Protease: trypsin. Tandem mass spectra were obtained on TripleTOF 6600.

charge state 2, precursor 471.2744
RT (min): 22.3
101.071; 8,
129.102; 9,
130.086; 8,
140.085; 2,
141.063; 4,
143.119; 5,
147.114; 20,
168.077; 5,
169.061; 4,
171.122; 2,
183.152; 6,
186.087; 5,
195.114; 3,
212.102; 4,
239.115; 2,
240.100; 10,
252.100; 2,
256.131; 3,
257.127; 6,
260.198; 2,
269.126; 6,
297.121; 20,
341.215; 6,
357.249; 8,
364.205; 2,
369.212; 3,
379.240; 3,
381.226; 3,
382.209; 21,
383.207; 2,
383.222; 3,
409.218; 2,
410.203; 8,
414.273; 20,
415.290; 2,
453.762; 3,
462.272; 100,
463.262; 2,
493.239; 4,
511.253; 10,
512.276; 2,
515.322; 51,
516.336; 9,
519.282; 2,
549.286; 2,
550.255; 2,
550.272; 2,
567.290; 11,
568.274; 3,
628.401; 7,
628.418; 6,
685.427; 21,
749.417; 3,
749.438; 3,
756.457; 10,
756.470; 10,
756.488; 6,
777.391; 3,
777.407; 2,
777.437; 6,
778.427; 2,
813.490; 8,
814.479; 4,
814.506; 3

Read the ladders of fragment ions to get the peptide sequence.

Precursor: m/z 471.2744; charge: 2+; neutral mass: 940.534 Da.

The y-ion series, read from the C-terminus, with a start of 19.018 (water plus a proton):
y1 147.114: +128.096 = K
y2 260.198: +113.084 = L/I
y3 357.249: +97.051 = P
y4 414.273: +57.024 = G
y5 515.322: +101.049 = T
y6 628.401: +113.079 = L/I
y7 685.427: +57.026 = G
y8 756.457: +71.030 = A
y9 813.490: +57.033 = G
From the final y ion to the full peptide (MH+): 128.05 = Q

b fragments, read from the N-terminus, starting with one proton (1.007):
b2 186.087: +185.080 = a gap, perhaps A + N, or G + Q
b3 257.127: +71.040 = A

The peptide that matches is QGAGITGPIK, with a calculated mass of 940.534 Da. Caveat: nothing in these steps tells L from I.

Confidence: 0.99
Annotated peaks:
* 101.07 = a1
* 129.10 = y1-18
* 130.09 = y1-17
* 147.11 = y1
* 168.08 = b2-18
* 169.06 = b2-17
* 186.09 = b2
* 239.12 = b3-18
* 240.10 = b3-17
* 256.13 = int. TGP
* 257.13 = b3
* 260.20 = y2
* 297.12 = b4-17
* 357.25 = y3
* 369.21 = int. ITGP
* 409.22 = b5-18
* 410.20 = b5-17
* 414.27 = y4
* 462.27 = precursor-18^2
* 511.25 = b6-17
* 515.32 = y5
* 567.29 = b7-18
* 568.27 = b7-17
* 628.40 = y6
* 685.43 = y7
* 756.46 = y8
* 777.44 = b9-18
* 778.43 = b9-17
* 813.49 = y9
* 814.48 = y9 iso1
* 814.51 = y9 iso1